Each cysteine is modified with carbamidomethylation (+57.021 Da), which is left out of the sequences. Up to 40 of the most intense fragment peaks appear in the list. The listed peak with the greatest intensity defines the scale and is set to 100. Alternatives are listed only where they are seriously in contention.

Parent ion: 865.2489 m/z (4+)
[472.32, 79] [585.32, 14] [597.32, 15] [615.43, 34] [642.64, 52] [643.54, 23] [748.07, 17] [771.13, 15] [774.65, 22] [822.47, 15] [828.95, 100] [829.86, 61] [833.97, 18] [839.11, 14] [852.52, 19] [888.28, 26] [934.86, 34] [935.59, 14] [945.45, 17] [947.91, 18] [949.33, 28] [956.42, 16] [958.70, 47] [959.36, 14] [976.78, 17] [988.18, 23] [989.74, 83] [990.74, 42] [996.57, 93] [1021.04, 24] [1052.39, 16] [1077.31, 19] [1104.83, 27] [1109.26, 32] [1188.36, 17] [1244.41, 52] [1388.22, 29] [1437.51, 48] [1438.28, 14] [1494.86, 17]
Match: IDILLKPVGSLGVLENIAEQLSAITGEVIPDIK
Estimated confidence: strong, 90%
Mods: none | Molecular formula: C157H269N37O49 | Calculated monoisotopic mass: 3456.9695 Da | Precursor mass error: -0.9 ppm | Backbone bonds with an ion: 10 of 32 | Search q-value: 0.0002 | Neutral mass: 3456.966 Da
Identified fragments: 472.32 [y4] | 585.32 [y5] | 956.42 [y18++] | 1021.04 [y19++] | 1077.31 [y20++] | 774.65 [b15++] | 888.28 [b17++] | 988.18 [b19++] | 1052.39 [b20++] | 1244.41 [b24++] | 1388.22 [b27++] | 1437.51 [b28++] | 852.52 [y8-H2O] | 822.47 [b16-H2O++]

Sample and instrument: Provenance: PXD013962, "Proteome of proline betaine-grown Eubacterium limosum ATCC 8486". The sample was sourced from Eubacterium limosum. Sample conditions: strain: ATCC 8486; material: cells; medium: defined medium with 50 mM proline betaine; treatment: growth substrate proline betaine. Proteins were digested with trypsin. These spectra were measured on Orbitrap Fusion. Low-resolution MS/MS; allow 0.5 m/z on fragment masses.